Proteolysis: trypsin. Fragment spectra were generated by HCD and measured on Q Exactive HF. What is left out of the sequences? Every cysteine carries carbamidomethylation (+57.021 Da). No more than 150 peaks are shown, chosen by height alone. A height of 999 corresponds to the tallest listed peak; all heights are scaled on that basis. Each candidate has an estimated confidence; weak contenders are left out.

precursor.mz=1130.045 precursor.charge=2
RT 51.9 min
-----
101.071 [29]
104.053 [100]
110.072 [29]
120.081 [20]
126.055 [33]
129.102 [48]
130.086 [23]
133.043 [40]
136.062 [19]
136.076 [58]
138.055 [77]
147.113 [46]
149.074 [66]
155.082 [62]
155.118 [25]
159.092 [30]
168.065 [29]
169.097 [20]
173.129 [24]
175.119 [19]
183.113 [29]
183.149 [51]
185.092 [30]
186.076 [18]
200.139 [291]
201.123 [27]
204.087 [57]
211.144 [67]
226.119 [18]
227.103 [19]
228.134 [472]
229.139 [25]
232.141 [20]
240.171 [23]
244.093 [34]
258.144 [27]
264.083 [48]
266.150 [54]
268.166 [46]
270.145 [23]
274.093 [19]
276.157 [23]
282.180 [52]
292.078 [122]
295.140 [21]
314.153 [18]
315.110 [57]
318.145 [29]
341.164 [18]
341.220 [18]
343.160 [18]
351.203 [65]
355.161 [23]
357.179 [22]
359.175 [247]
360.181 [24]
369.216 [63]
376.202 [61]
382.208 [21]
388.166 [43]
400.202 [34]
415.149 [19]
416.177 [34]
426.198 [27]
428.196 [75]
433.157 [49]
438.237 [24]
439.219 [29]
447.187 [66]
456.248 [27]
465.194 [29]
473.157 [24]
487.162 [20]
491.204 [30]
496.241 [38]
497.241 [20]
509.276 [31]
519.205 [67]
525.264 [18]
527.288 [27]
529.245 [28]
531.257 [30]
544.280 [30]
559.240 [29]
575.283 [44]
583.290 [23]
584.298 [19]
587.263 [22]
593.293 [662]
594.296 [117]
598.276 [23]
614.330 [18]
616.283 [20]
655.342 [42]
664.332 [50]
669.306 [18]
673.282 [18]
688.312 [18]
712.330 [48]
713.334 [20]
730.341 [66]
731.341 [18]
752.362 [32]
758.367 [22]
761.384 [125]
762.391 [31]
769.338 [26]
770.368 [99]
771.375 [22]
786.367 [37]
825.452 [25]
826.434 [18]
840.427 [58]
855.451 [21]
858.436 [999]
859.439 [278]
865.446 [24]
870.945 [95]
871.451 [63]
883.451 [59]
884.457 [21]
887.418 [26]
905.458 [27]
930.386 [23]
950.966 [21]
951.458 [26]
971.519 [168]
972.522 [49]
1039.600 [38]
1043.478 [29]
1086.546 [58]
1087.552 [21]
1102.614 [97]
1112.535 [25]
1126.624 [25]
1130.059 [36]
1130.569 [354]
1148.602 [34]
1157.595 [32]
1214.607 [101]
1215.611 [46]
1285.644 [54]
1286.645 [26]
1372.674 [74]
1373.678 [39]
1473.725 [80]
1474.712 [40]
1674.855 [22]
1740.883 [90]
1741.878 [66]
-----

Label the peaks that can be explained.
147.113 y1 +K, 276.157 y2 +E, 439.219 y3 +Y, 496.241 y4 +G, 593.293 y5 +P, 664.332 y6 +A, 761.384 y7 +P, 858.436 y8 +P, 971.519 y9 +L, 1086.546 y10 +D, 1157.595 y11 +A, 1214.607 y12 +G, 1285.644 y13 +A, 1372.674 y14 +S, 1473.725 y15 +T, 1740.883 y18 +PGL, 870.945 y18++, 950.966 y19++ +C, 228.134 b2 +NI, 359.175 b3 +M, 519.205 b4 +C, 673.282 b6 +PG, 786.367 b7 +L, 887.418 b8 +T, 129.102 y1-H2O, 130.086 y1-NH3, 258.144 y2-H2O, 575.283 y5-H2O, 840.427 y8-H2O, 341.164 b3-H2O, 769.338 b7-NH3, 200.139 a2, 758.367 a7, 155.082 internal PG, 169.097 internal PA, 183.149 internal LP-CO, 211.144 internal LP, 226.119 internal APG, 244.093 internal GAD, 264.083 internal MC-CO, 266.150 internal PPA, 268.166 internal PGL, 292.078 internal MC, 315.110 internal CPG, 318.145 internal PGY, 357.179 internal GADL, 369.216 internal PGLT, 428.196 internal CPGL, 447.187 internal PGYE, 456.248 internal PGLTS, 583.290 internal PPAPGY, 104.053 imm M, 133.043 imm C(cam), 136.076 imm Y, 229.139 b2 iso1, 360.181 b3 iso1, 497.241 y4 iso1, 594.296 y5 iso1, 762.391 y7 iso1, 859.439 y8 iso1, 871.451 y18++ iso1, 972.522 y9 iso1, 1087.552 y10 iso1, 1215.611 y12 iso1, 1286.645 y13 iso1, 1373.678 y14 iso1, 1741.878 y18 iso1

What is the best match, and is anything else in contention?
{"NIMCPGLTSAGADLPPAPGYEK": "confident"}